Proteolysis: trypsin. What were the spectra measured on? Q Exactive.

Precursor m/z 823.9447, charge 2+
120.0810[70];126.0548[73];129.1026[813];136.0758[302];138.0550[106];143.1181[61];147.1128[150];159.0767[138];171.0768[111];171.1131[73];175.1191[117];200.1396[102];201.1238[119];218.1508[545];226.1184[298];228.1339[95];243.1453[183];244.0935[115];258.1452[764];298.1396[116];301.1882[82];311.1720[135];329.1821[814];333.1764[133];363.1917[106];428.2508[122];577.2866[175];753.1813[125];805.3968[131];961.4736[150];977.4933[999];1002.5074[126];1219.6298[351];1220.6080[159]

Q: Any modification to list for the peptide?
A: No reportable modification.

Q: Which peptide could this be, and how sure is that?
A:
#1 TGVAVNKPAEFTVDAK: 0.99

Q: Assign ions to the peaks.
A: 977.4933 y9; 329.1821 b4; 129.1026 y1-H2O; 258.1452 b3; 218.1508 y2; 1219.6298 y11; 243.1453 internal NK; 147.1128 y1; 159.0767 b2; 311.1720 b4-H2O; 333.1764 y3; 428.2508 b5; 201.1238 y2-NH3; 298.1396 internal PAE; 200.1396 y2-H2O; 228.1339 internal GVA; 301.1882 a4; 171.1131 internal VA; 120.0810 Imm-F; 143.1181 internal VA-CO

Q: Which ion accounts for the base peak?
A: The identity of the m/z 977.4933 peak is y9: the last 9 residues (PAEFTVDAK), charge 1+.